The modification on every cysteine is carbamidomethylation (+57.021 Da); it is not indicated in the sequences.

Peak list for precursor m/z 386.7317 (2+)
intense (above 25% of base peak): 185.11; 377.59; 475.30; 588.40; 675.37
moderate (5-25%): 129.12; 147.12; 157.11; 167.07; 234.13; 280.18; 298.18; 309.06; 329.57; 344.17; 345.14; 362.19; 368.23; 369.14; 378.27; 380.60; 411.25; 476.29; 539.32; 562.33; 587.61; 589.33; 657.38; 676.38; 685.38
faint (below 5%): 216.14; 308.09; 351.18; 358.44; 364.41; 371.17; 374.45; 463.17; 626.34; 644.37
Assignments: 129.12 y1-H2O, 147.12 y1, 157.11 a2, 167.07 b2-H2O, 185.11 b2, 216.14 y2-H2O, 234.13 y2, 280.18 b3-H2O, 298.18 b3, 344.17 y3-H2O, 345.14 y3-NH3, 362.19 y3, 377.59 p-H2O++, 411.25 b4, 475.30 y4, 476.29 y4 isotope, 539.32 b5, 588.40 y5, 589.33 y5 isotope, 626.34 b6, 657.38 y6-H2O, 675.37 y6, 676.38 y6 isotope
Candidates, best first: {"PSILQSK": "high"}
Mods: none; Cleavages seen: 6 of 6; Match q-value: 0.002; Observed mass: 771.449 Da; Cleavage: one end was not made by the enzyme; Residues whose order the peaks leave open: none

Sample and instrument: Sample conditions: run type: standard; material: synthetic tryptic peptide pool. Spectra were acquired by CID fragmentation; the instrument was Orbitrap Fusion ETD. Low-resolution MS/MS; allow 0.5 m/z on fragment masses. The peptides are synthetic standards.